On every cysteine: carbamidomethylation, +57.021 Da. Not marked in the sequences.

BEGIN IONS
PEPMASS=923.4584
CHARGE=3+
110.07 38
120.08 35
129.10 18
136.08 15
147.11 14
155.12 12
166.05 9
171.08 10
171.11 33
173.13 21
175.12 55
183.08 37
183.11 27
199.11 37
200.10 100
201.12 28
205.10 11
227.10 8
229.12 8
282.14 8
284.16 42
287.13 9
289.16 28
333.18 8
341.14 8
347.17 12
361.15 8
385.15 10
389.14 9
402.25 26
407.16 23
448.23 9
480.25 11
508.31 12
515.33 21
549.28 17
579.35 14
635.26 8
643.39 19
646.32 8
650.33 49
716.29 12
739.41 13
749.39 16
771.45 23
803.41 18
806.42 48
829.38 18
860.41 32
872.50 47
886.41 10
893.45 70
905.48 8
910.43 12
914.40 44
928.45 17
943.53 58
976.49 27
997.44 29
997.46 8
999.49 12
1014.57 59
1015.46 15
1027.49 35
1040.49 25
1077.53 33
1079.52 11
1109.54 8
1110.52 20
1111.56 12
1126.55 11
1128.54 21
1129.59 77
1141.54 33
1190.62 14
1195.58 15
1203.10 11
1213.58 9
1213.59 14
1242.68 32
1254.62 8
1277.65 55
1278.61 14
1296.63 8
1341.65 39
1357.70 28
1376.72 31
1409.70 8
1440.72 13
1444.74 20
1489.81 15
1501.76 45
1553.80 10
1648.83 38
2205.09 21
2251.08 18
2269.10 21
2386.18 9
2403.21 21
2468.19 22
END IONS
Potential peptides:
  LSTPTYGDLNH(ox)LVSLTM(ox)SGVTTCLR (60%)
  LSTP(ox)TYGDLNHLVSLTM(ox)SGVTTCLR (10%)
Same sequence; the site is what is uncertain.
Neutral mass: 2767.353 Da
Annotated peaks (best match): 110.07: immonium H; 136.08: immonium Y; 173.13: a2+; 175.12: y1+; 183.11: b2-H2O+; 201.12: b2+; 284.16: b3-H2O+; 448.23: y3+; 549.28: y4+; 650.33: y5+; 749.39: y6+; 806.42: y7+; 893.45: y8+; 976.49: y9-CH4SO+; 1040.49: y9+; 1077.53: y10-CH4SO+; 1141.54: y10+; 1190.62: y11-CH4SO+; 1254.62: y11+; 1277.65: y12-CH4SO+; 1341.65: y12+; 1376.72: y13-CH4SO+; 1409.70: b13-H2O+; 1440.72: y13+; 1489.81: y14-CH4SO+; 1553.80: y14+; 2205.09: y20-CH4SO+; 2251.08: y20-H2O+; 2269.10: y20+; 2403.21: y22-CH4SO+

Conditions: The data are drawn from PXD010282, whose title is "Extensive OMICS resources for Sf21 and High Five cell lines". The study's record names Spodoptera frugiperda and Trichoplusia ni. Conditions of this sample: strain: Sf21; material: cells; extract: tryptic peptides, high pH reversed-phase prefractionated; method: MaxQuant Andromeda peak list, HCD FTMS. The peptides come from proteins digested with trypsin. Processing: isotope clusters collapsed and converted to charge 1; other peaks left as measured.